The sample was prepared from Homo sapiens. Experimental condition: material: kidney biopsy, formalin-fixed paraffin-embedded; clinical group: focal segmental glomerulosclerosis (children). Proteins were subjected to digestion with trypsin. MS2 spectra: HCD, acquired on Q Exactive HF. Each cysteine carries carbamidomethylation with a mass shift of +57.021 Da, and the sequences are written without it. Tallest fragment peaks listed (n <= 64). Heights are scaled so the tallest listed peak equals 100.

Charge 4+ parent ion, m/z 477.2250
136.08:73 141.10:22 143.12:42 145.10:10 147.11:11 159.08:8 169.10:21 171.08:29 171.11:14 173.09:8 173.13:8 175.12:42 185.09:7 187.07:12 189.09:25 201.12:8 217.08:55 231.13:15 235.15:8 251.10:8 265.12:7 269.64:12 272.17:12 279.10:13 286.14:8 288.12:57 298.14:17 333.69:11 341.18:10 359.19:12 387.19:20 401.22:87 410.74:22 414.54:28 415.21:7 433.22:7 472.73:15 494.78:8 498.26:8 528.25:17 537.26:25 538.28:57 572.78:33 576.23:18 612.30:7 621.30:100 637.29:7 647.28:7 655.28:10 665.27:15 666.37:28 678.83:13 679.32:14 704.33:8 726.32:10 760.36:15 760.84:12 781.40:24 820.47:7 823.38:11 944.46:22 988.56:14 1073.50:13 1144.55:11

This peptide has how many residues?
The peptide has 16 residues.

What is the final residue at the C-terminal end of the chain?
Arginine, i.e. R.

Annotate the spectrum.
{"y1": 175.12, "y3": 401.22, "y4": 538.28, "y4 2+": 269.64, "y5": 666.37, "y5 2+": 333.69, "y6": 781.40, "y7": 944.46, "y7 2+": 472.73, "y8": 1073.50, "y8 2+": 537.26, "y9": 1144.55, "y9 2+": 572.78, "y10 2+": 621.30, "y10 3+": 414.54, "y11 2+": 678.83, "y12 2+": 760.36, "b2": 217.08, "b3": 288.12, "b4": 387.19, "b6": 665.27, "y8-H2O 2+": 528.25, "y10-H2O 2+": 612.30, "a2": 189.09, "a6": 637.29, "internal PA-CO": 141.10, "internal AV-CO": 143.12, "internal DA-CO": 159.08, "internal PA": 169.10, "internal AV": 171.11, "internal DA": 187.07, "internal YD-CO": 251.10, "internal YD": 279.10, "internal DAV": 286.14, "internal PAE": 298.14, "internal PAEYD": 576.23, "internal PAEYDK": 704.33, "Imm-Y": 136.08}

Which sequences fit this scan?
- TDAVYDPAEYDKHPER, confident, 99%

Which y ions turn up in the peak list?
y1, y3, y4, y5, y6, y7, y8, y9, y10, y11 and y12.

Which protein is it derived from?
Alpha-aminoadipic semialdehyde synthase, mitochondrial (AASS, Q9UDR5), residues 275 to 290.